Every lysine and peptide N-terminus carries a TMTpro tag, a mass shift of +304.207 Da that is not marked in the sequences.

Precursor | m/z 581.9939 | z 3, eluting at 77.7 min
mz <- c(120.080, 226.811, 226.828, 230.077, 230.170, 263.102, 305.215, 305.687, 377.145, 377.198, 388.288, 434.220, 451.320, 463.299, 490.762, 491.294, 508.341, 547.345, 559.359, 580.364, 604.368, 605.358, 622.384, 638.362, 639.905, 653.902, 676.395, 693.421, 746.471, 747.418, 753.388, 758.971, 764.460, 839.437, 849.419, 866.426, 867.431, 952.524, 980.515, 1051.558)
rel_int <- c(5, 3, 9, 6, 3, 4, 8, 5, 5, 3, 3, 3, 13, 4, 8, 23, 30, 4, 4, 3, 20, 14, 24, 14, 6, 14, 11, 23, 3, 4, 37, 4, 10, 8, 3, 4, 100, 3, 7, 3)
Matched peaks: 120.080 = imm. F, 230.077 = internal DN, 263.102 = internal FD, 305.215 = tag ion, 377.145 = internal FDN, 451.320 = y1, 463.299 = a1, 491.294 = b1, 508.341 = y2, 605.358 = y3-NH3, 622.384 = y3, 638.362 = b2, 676.395 = y4-NH3, 693.421 = y4, 753.388 = b3, 764.460 = y5, 839.437 = a4, 849.419 = b4-H2O, 867.431 = b4, 952.524 = a5, 980.515 = b5, 1051.558 = b6
Best hit: WFDNLAANGK (confidence 99%)
Explained intensity: 77% | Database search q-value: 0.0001 | Precursor neutral mass: 1742.960 Da | Order taken from the database: none

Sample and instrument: The enzyme used for digestion was trypsin. Acquired on Orbitrap Fusion Lumos.